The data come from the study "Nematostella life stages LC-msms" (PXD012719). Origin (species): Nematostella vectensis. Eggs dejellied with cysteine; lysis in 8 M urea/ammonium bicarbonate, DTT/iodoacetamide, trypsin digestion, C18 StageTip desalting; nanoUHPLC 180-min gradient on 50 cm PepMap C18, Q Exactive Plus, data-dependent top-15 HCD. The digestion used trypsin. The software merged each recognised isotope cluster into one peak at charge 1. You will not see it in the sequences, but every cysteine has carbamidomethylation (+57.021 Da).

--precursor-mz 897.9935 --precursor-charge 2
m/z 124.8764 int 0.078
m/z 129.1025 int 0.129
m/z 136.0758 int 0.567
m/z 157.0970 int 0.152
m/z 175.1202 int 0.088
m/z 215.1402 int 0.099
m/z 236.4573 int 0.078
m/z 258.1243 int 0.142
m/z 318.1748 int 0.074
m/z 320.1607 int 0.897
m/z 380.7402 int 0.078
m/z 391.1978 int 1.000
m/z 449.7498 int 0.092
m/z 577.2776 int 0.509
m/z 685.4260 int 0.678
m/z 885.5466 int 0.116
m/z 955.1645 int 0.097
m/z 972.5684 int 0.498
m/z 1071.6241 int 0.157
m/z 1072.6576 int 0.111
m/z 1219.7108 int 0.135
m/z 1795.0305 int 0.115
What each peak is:
685.43  y7
885.55  y9 +SI
972.57  y10 +S
157.10  b1 +(+43.01)-I
320.16  b2 +Y
391.20  b3 +A
577.28  b4 +W
129.10  a1
258.12  internal-AW
136.08  imm(Y)
Suggested sequence: (+43.01)-IYAWFVSSIPVATVAK
Reliability: 90%
Mods: carbamylation on the N-terminus; Elemental formula: C87H131N19O22; Mass error: +0.5 ppm; Bond coverage: 7 of 15; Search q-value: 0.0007; Source protein: Protein HTATIP2 (NEMVEDRAFT_v1g244837, A7SF50); Organism: Nematostella vectensis; Stretches of unproven order: F5-V6, S8-I9, P10-K16